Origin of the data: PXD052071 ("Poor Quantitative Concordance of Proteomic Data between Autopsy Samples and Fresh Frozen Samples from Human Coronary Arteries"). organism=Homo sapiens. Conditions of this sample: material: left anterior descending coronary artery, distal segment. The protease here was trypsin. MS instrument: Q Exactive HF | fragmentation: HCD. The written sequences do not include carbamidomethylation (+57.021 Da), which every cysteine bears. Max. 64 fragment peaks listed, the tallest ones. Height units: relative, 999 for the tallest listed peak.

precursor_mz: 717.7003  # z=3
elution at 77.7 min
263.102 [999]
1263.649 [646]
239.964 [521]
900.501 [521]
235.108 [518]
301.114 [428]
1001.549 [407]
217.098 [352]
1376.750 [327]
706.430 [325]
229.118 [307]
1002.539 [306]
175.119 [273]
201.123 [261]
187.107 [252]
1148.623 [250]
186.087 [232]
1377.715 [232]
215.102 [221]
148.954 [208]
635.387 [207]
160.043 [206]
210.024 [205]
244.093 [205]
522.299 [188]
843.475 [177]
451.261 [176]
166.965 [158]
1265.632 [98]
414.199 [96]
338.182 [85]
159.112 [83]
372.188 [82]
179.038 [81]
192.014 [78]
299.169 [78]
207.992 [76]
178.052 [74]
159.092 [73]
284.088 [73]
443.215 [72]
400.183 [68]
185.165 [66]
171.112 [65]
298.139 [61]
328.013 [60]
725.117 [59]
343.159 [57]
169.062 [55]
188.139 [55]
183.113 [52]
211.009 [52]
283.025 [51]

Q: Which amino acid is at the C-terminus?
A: The residue is arginine (R).

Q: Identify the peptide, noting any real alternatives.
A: FDLGQDVIDFTGHALALYR
Conf.: 0.99
Other contenders: nothing close

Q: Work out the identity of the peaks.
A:
  171.112 int. LG
  175.119 y_1
  186.087 int. GQ
  187.107 int. DV-CO
  201.123 int. DL-CO
  215.102 int. DV
  229.118 int. DL
  235.108 a_2
  244.093 int. QD
  263.102 b_2
  299.169 int. LGQ
  301.114 int. GQD
  338.182 y_2
  343.159 int. QDV
  400.183 int. GQDV
  414.199 int. DLGQ
  443.215 int. DVID
  451.261 y_3
  522.299 y_4
  635.387 y_5
  706.430 y_6
  843.475 y_7
  900.501 y_8
  1001.549 y_9
  1148.623 y_10
  1263.649 y_11
  1376.750 y_12

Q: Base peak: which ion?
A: m/z 263.102: b_2, the first 2 residues (FD), charge 1+.

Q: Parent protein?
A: Rab GDP dissociation inhibitor alpha (GDI1, P31150), residues 175 to 193 (shared; other genes: 1).

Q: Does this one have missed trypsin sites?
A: No site was missed.

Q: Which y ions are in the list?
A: y1, y2, y3, y4, y5, y6, y7, y8, y9, y10, y11 and y12.